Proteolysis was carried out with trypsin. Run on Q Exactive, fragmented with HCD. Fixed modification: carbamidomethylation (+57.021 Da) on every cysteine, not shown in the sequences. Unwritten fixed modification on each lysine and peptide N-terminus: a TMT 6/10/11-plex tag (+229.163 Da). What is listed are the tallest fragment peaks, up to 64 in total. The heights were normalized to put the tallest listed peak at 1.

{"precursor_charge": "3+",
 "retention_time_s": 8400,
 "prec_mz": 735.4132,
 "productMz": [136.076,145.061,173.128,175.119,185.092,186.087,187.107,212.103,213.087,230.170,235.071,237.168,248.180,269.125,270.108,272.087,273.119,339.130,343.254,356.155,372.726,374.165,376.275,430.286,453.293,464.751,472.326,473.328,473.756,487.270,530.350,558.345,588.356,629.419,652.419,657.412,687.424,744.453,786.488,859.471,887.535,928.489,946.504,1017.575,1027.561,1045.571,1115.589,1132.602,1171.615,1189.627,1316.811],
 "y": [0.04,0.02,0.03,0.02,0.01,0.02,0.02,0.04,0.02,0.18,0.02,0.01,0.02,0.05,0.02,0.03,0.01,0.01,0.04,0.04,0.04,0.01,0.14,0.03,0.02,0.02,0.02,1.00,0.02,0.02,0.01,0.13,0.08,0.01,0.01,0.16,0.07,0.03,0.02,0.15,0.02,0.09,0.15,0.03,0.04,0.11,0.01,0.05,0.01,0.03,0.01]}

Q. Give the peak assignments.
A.
376.275  y1
473.328  y2
237.168  y2^2+
588.356  y3
687.424  y4
786.488  y5
887.535  y6
343.254  b1
430.286  b2
558.345  b3
657.412  b4
859.471  b6
946.504  b7
1045.571  b8
1132.602  b9
1189.627  b10
928.489  b7-H2O
1027.561  b8-H2O
1171.615  b10-H2O
530.350  a3
629.419  a4
1017.575  a8
145.061  int SG
185.092  int DP-CO
186.087  int GQ
187.107  int VS
213.087  int DP
273.119  int SGQ
374.165  int SGQT
230.170  whole tag

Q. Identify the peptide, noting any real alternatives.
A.
  LSQVSDSVSGQTVVDPK - firm, 99%

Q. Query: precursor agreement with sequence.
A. Expected m/z 735.4107; deviation +3.4 ppm.